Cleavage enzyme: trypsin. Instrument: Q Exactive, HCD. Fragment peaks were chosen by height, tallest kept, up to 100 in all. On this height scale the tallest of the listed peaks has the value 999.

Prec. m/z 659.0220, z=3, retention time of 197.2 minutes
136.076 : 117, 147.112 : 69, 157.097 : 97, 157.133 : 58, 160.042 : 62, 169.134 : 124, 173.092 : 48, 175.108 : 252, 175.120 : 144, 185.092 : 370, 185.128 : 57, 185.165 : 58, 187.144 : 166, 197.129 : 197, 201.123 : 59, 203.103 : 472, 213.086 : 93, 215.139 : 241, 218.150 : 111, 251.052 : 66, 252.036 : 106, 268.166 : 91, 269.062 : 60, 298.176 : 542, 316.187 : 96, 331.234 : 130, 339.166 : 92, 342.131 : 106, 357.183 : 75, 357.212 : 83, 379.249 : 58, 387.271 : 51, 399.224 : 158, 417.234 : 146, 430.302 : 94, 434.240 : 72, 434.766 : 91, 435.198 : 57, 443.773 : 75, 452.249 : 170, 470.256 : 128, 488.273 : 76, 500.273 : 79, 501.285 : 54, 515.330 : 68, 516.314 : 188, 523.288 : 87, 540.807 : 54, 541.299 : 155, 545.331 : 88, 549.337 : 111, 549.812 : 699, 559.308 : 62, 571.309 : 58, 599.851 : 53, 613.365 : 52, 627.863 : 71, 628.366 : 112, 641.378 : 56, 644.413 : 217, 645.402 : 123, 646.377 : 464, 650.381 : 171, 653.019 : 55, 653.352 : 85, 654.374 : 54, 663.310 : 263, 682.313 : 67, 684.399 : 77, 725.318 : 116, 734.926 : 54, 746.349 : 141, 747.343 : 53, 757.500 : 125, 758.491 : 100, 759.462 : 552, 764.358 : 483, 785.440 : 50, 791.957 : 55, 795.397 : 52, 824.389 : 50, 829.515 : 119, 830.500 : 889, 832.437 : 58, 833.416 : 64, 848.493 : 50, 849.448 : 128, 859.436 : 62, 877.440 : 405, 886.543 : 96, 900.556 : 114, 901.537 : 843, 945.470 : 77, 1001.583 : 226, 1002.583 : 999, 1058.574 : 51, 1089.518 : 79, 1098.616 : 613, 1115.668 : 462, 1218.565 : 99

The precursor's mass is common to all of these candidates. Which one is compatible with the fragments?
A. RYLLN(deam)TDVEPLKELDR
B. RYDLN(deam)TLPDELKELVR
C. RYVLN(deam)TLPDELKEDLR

Chosen: B (RYDLN(deam)TLPDELKELVR). How many b and y ions does each candidate match? 5 for A, 17 for B and 1 for C.

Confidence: high
Peak identities: 549.81: y(9)^2+; 1098.62: y(9); 764.36: b(6); 877.44: b(7); 663.31: b(5); 644.41: y(5); 516.31: y(4); 541.30: y(9)-17^2+; 175.12: y(1); 746.35: b(6)-18; 849.45: a(7); 757.50: y(6); 136.08: imm Y; 342.13: PDE internal; 1218.57: b(10); 886.54: y(7); 434.77: y(7)-18^2+; 653.35: prec-17^3+; 1089.52: b(9); 500.27: ELKE internal; 443.77: y(7)^2+; 859.44: b(7)-18; 379.25: y(6)^2+; 435.20: b(3); 653.02: prec-18^3+; 540.81: y(9)-18^2+; 501.29: y(8)^2+; 387.27: y(3)